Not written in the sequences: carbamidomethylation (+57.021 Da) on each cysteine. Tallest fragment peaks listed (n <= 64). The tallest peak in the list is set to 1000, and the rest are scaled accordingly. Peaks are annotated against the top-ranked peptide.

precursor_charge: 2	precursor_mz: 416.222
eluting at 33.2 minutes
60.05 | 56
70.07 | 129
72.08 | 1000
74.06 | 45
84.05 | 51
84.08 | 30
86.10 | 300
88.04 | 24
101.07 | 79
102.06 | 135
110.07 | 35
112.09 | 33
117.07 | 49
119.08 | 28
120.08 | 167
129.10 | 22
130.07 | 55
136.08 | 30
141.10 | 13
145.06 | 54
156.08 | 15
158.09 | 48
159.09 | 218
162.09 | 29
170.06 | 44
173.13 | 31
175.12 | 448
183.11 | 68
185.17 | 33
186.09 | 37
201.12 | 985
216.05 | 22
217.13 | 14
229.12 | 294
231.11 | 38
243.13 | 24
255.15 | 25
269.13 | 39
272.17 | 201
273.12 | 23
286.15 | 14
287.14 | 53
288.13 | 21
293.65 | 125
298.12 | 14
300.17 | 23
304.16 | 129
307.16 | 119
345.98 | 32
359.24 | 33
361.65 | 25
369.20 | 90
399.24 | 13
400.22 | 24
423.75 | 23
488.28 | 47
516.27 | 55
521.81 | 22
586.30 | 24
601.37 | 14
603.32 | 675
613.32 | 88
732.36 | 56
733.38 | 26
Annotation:
- 175.12: y1 +R
- 272.17: y2 +P
- 201.12: b2 +TV
- 158.09: y1-NH3
- 255.15: y2-NH3
- 307.16: y5-H2O^2+
- 183.11: b2-H2O
- 74.06: a1
- 173.13: a2
- 70.07: P immonium
- 72.08: V immonium
- 88.04: D immonium
- 112.09: R-NH3 immonium
- 120.08: F immonium
Proposed peptide: TVPDFPR (confidence 0.60) / something unlisted (confidence 0.40)
Observed mass: 830.429 Da
Probably co-isolated: SGQFTDPFGHR (3+, m/z 416.86): b2 145.06, b3 273.12, y3 369.20, y4 516.27, y5 613.32

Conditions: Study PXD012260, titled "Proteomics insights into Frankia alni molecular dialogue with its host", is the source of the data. Sample source (organism): Frankia alni ACN14a. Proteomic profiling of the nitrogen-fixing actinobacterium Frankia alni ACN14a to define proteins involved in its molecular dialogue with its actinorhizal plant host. Recorded for this sample: strain: ACN14a. The protein sample was treated with trypsin for digestion. The instrument used was Q Exactive.